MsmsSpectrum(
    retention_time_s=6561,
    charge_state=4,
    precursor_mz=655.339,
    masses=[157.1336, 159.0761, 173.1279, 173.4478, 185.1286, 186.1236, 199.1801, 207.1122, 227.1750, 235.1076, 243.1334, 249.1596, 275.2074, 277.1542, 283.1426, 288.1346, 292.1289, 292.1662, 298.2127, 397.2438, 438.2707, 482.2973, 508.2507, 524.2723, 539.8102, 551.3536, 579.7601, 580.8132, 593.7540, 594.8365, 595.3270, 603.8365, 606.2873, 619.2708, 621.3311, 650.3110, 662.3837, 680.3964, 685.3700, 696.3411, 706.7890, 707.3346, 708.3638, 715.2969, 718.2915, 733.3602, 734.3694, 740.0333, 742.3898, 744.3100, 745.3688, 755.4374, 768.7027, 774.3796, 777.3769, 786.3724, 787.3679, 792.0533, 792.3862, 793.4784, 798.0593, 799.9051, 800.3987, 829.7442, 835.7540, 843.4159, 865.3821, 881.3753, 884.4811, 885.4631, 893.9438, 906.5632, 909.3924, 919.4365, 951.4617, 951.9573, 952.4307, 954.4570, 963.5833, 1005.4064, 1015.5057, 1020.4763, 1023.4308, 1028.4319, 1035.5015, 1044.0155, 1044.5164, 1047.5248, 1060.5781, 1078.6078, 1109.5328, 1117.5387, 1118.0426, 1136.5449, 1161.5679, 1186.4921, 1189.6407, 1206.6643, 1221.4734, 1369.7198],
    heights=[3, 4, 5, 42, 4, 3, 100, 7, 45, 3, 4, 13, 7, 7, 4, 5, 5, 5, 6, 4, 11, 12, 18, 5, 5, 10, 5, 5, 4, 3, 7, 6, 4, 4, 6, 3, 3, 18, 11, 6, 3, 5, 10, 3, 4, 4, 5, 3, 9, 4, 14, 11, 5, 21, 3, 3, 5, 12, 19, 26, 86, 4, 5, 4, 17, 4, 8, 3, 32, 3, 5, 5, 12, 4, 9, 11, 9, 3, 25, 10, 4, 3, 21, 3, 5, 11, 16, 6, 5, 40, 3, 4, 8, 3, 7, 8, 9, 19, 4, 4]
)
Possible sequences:
* LLASFGKDTSDNYQDGLLELYKK, probability 0.99
Backbone bonds with an ion: 21 of 22
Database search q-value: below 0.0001
Order not fixed by the main ion series: none
Peak annotations:
157.1336	int(LA-CO)
159.0761	int(AS)
185.1286	int(LA)
186.1236	int(GK)
199.1801	a2
207.1122	int(SF-CO)
227.1750	b2
235.1076	int(SF)
243.1334	int(LE)
249.1596	int(LY-CO)
275.2074	y2
277.1542	int(LY)
292.1289	int(YQ)
292.1662	int(YK)
298.2127	b3
397.2438	y6^2+
438.2707	y3
482.2973	y8^2+
539.8102	y9^2+
551.3536	y4
594.8365	y10-H2O^2+
595.3270	y10-NH3^2+
603.8365	y10^2+
662.3837	y5-H2O
680.3964	y5
685.3700	y11^2+
696.3411	y18^3+
742.3898	y12^2+
745.3688	y19^3+
774.3796	y20^3+
793.4784	y6
798.0593	y21^3+
799.9051	y13^2+
835.7540	y22^3+
843.4159	y14^2+
893.9438	y15^2+
906.5632	y7
951.4617	y16^2+
951.9573	y16^2+ isotope
963.5833	y8
1015.5057	y17^2+
1035.5015	y18-NH3^2+
1044.0155	y18^2+
1044.5164	y18^2+ isotope
1078.6078	y9
1189.6407	y10-NH3
1206.6643	y10

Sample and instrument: Sample details: material: cell lysate; treatment: vehicle (DMSO); time: 4 h. Digestion of the proteins employed trypsin. The experiment used Orbitrap Fusion as its mass spectrometer.